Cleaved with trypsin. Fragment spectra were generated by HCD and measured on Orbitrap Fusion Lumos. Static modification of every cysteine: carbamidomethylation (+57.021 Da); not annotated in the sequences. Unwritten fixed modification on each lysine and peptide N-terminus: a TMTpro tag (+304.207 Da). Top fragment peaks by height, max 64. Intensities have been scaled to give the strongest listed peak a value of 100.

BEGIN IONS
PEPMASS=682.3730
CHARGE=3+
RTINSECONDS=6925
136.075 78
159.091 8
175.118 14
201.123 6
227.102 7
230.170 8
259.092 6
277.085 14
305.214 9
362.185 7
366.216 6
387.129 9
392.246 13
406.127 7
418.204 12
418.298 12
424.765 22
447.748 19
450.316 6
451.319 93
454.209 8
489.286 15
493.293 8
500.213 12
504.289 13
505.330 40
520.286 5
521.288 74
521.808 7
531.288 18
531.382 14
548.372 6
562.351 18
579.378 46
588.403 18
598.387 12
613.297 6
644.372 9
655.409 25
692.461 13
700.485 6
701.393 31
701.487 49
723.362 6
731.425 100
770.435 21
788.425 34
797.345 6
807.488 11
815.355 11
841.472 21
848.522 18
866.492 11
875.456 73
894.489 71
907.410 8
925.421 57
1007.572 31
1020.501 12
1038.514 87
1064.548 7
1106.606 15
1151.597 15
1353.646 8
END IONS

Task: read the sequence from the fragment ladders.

At charge 3+, a precursor m/z of 682.3730 gives a neutral mass of 2044.097 Da.

Series: y; read from: C-terminus; start: water plus a proton (19.018):
y1 451.319: +432.301 = K(+304.21)
y2 579.378: +128.059 = Q
y3 692.461: +113.083 = L/I
y4 807.488: +115.027 = D
From the last y ion to the whole peptide (MH+): 1237.62 = a gap (residues unknown)

b series (read from the N-terminus; start 1.007, a proton):
b1 392.246: +391.239 = S with the terminal +304.21
b2 521.288: +129.042 = E
b(n) 723.362: +202.074 = maybe A + M, or D + S; order not shown
b(n) 925.421: +202.059 = maybe A + M, or D + S; order not shown
b(n) 1038.514: +113.093 = L/I
b(n) 1151.597: +113.083 = L/I
b(n) 1353.646: +202.049 = maybe D + S; order not shown
Between the last b ion and the whole peptide (MH+ - H2O): 673.45 = a gap (residues unknown)

Given the precursor mass, the b ion at 1151.597 and the y ion at 807.488 break bonds that are 87.03 apart: S

Reading, N- to C-terminus: SE(202.074 Da)(202.059 Da)LLSDLQK (unresolved stretches are given as masses). Read L as L or I.

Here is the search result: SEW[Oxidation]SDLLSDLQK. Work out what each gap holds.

- W[Oxidation]: calculated 202.074, observed 202.074
- SD: calculated 202.059, observed 202.059
Its calculated mass is 2044.097 Da, and the precursor gives 2044.097.

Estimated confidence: strong
Ions assigned:
y1 451.319
y2 579.378
y3 692.461
y4 807.488
b1 392.246
b2 521.288
b3 723.362
b5 925.421
b6 1038.514
b7 1151.597
b9 1353.646
y2-NH3 562.351
b5-H2O 907.410
b6-H2O 1020.501
a2 493.293
imm W 159.091
whole tag 305.214
Likely co-fragmented peptide: SLPEYLYSSGLLQDR [z=3] - y1 175.118, y3 418.204, b2 505.330, y4 531.288, y5 644.372, y6 701.393, b4 731.425, y7 788.425, y8 875.456, b5 894.489, b6 1007.572